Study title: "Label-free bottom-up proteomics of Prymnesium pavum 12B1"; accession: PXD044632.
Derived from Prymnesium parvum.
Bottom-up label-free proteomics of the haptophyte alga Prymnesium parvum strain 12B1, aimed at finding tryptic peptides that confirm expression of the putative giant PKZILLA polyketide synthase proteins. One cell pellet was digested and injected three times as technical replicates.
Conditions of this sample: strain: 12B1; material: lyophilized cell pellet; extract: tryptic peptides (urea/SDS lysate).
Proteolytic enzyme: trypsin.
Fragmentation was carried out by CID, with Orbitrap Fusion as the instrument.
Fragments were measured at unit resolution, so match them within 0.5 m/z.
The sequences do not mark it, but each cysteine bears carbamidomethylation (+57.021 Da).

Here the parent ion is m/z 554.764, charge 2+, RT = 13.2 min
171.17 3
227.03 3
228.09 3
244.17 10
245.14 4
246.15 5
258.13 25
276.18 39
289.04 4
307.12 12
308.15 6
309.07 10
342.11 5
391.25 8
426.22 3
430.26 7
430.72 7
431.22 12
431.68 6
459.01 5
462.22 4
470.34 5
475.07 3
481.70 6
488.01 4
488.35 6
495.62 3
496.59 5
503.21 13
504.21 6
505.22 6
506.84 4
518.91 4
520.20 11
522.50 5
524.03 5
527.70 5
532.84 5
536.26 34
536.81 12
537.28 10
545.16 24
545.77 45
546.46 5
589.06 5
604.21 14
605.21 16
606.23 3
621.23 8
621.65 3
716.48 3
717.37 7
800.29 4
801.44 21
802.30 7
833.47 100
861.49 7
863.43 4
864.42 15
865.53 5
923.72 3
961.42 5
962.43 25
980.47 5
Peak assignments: 488.35 (y4); 961.42 (y8); 520.20 (b4); 621.23 (b5 +T); 833.47 (b7 +PD); 962.43 (b8 +E); 258.13 (y2-18); 470.34 (y4-18); 503.21 (b4-17); 604.21 (b5-17); 276.18 (y2 or a2); 391.25 (y3 or b3); 545.77 (parent-18(2+)); 504.21 (b4-17 13C)
Possible identities: {"FRSETPDEK": "secure, 99%"}
Monoisotopic mass: 1107.5197 Da | Bonds covered: 5 of 8 | Protein: Gfo/Idh/MocA-like oxidoreductase N-terminal domain-containing protein (AB1Y20_012097, A0AB34IR29) | Residues: 343-351 | Measured neutral mass: 1107.513 Da | Residues whose order the peaks leave open: R2-E4, P6-D7